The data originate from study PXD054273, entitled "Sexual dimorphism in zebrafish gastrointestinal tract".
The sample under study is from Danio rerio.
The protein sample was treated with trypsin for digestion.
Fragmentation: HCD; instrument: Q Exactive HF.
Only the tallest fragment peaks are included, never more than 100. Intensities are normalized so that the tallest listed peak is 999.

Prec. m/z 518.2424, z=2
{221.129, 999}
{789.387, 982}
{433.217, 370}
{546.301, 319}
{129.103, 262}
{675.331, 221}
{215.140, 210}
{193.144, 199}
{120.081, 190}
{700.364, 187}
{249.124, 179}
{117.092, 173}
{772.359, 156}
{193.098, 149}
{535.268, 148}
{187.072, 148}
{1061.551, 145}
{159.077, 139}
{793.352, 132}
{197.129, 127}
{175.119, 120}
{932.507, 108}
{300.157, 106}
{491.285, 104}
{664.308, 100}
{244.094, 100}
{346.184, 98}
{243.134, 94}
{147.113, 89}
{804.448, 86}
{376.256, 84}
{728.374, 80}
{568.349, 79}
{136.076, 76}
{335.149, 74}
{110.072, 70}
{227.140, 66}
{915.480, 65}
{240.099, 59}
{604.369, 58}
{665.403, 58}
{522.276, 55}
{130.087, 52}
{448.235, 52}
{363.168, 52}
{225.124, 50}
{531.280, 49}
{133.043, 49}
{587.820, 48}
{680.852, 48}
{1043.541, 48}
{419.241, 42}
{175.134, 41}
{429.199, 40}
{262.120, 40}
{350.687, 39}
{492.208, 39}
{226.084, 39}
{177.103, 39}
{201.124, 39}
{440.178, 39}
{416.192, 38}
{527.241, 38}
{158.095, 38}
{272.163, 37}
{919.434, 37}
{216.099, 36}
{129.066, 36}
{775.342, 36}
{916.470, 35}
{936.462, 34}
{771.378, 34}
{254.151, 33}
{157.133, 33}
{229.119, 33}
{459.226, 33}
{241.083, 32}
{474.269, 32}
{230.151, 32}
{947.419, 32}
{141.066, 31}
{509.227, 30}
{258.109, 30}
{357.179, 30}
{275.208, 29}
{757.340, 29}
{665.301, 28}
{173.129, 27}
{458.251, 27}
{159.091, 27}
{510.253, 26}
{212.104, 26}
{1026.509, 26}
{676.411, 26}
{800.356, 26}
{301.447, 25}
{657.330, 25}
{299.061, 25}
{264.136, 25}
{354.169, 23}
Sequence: ELEESIC[Carbamidomethyl]R (very likely)
PTMs: carbamidomethylation on C7
Chemical formula: C41H70N12O17S
Precursor error: -0.0 ppm
Cleavages seen: 6 of 7
Order taken from the database: E1-L2
Assignments:
| m/z | ion |
|---|---|
| 215.140 | a2 |
| 535.268 | y4 |
| 793.352 | y6 |
| 175.119 | y1 |
| 664.308 | y5 |
| 243.134 | b2 |
| 335.149 | y2 |
| 448.235 | y3 |
| 225.124 | b2-H2O |
| 133.043 | immonium C(cam) |
| 158.095 | y1-NH3 |
| 775.342 | y6-H2O |
| 354.169 | b3-H2O |